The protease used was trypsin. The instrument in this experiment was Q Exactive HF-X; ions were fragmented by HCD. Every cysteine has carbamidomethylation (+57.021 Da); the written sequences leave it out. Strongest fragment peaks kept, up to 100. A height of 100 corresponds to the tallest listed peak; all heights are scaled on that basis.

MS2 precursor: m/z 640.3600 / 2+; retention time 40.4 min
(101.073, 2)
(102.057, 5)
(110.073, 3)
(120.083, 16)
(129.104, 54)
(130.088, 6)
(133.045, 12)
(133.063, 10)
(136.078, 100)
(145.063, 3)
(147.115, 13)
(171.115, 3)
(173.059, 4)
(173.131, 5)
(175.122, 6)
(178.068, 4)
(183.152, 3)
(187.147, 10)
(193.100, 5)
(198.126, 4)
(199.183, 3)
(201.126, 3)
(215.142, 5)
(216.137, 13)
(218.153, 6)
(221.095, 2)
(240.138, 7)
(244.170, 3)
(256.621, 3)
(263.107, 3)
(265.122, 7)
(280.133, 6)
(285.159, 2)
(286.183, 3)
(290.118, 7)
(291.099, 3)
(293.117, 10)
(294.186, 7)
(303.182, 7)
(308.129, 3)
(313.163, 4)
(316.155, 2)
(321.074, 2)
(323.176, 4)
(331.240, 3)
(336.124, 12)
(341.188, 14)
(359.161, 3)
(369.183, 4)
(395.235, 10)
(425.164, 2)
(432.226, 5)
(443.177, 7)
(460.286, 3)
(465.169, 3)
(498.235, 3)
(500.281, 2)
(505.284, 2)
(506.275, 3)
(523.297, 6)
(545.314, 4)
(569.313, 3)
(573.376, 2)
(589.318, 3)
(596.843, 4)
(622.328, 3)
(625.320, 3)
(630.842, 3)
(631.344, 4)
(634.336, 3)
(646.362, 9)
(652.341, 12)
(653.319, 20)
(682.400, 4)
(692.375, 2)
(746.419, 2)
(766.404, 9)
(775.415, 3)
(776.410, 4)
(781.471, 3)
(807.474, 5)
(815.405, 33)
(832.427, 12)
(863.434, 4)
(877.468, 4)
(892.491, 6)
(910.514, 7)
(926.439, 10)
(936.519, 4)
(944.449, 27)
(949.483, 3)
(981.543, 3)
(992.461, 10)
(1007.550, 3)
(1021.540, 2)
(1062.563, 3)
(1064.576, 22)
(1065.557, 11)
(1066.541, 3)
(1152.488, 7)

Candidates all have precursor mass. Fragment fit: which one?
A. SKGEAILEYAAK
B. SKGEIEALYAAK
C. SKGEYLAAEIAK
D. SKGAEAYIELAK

Answer D: SKGAEAYIELAK.

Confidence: high, 99%
Peaks accounted for:
147.115 y1
218.153 y2
331.240 y3
460.286 y4
807.474 y7
936.519 y8
1007.550 y9
1064.576 y10
596.843 y11++
216.137 b2
949.483 b9
1062.563 b10
129.104 y1-H2O
130.088 y1-NH3
201.126 y2-NH3
395.235 y7-H2O++
198.126 b2-H2O
102.057 imm. E
136.078 imm. Y
Apparently also in the isolation window: HGM(+15.99)TPIICCGETLEQR (3+, m/z 639.97): y1 175.122, y2 303.182, y3 432.226, b4 443.177, y4 545.314, y5 646.362, b6 653.319, b7 766.404, y7 832.427, b8 926.439, y8 992.461, y9 1152.488